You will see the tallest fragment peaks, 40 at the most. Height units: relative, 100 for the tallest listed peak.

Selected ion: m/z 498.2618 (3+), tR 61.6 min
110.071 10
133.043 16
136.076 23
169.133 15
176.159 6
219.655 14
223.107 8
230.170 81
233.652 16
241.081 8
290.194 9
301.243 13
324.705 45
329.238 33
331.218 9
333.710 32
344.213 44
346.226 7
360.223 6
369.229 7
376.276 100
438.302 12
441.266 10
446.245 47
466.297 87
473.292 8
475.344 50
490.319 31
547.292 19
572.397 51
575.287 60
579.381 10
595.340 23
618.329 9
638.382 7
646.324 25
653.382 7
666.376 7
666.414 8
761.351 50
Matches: {"[TMT6plex]-TDEADC[Carbamidomethyl]PVK[TMT6plex]": "confident"}
Modifications: a TMT 6/10/11-plex tag on the N-terminus, carbamidomethylation on C6 and a TMT 6/10/11-plex tag on K9 | Molecular formula: C57[13C]8H107N13[15N]2O22S | Calculated mass: 1491.7645 Da | Mass error: -0.6 ppm | Explained intensity: 51% | Cleavages seen: 8 of 8 | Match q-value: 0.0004 | Measured neutral mass: 1491.764 Da | Residues the ladder does not order: none
Annotation:
| m/z | ion |
|---|---|
| 133.043 | C(cam) immonium |
| 230.170 | tag ion |
| 331.218 | b1 |
| 376.276 | y1 |
| 446.245 | b2 |
| 475.344 | y2 |
| 547.292 | a3 |
| 572.397 | y3 |
| 575.287 | b3 |
| 618.329 | a4 |
| 646.324 | b4 |
| 761.351 | b5 |

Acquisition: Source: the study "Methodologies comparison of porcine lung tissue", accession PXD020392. The sample comes from Sus scrofa domesticus. Recorded for this sample: material: lung tissue; tmt mix: control and hydrogen sulfide inhalation lung samples; fraction: fraction 4. The digestion used trypsin. Note that the data were acquired on Orbitrap Fusion Lumos with HCD fragmentation.